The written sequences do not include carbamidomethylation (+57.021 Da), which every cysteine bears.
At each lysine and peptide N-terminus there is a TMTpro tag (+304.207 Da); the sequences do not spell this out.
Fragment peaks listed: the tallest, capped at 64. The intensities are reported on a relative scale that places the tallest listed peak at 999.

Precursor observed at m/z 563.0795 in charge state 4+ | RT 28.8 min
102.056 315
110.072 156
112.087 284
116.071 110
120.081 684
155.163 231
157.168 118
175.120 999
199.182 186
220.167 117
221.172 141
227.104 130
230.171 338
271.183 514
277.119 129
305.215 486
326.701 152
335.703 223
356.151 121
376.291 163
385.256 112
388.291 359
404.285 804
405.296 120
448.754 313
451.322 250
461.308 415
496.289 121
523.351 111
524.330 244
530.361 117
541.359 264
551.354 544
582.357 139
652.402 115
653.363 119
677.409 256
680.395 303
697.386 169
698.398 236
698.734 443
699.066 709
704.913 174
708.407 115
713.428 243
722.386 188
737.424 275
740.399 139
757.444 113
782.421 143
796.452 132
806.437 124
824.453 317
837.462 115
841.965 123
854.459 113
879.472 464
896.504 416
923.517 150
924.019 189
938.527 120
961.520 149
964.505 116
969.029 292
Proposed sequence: VFEGSPKPEEPLRR, 99%
Modifications: only the fixed ones
Molecular formula: C89[13C]14H167N23[15N]4O28
Theoretical neutral mass: 2248.2825 Da
Precursor mass error: +2.8 ppm
Explained intensity: 63%
Protein match: Neutral cholesterol ester hydrolase 1 (Nceh1, Q8BLF1)
Position in protein: 94-107
Protein's organism: Mus musculus
Precursor neutral mass: 2248.289 Da
Order not fixed by the main ion series: P6-K7, P8-E9, P11-R13
Marked peaks: {"E immonium": 102.056, "R-NH3 immonium": 112.087, "F immonium": 120.081, "y1+": 175.120, "internal PE": 227.104, "y4++": 271.183, "internal FE": 277.119, "tag ion": 305.215, "y5-H2O++": 326.701, "y5++": 335.703, "a1+": 376.291, "b1+": 404.285, "y7++": 448.754, "internal EPLR": 496.289, "y4-H2O+": 523.351, "y4-NH3+": 524.330, "internal PK": 530.361, "y4+": 541.359, "b2+": 551.354, "a3+": 652.402, "b7++": 677.409, "b3+": 680.395, "y9-NH3++": 704.913, "y9++": 713.428, "internal PEEPLR": 722.386, "b4+": 737.424, "y6-NH3+": 782.421, "a5+": 796.452, "b5-H2O+": 806.437, "b5+": 824.453, "y7-NH3+": 879.472, "y7+": 896.504, "y13++": 923.517, "y13++ 13C": 924.019}

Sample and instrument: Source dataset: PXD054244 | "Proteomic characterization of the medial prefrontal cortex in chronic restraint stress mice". Material from Mus musculus was analysed. Digested with trypsin. Acquisition was done on Orbitrap Fusion Lumos.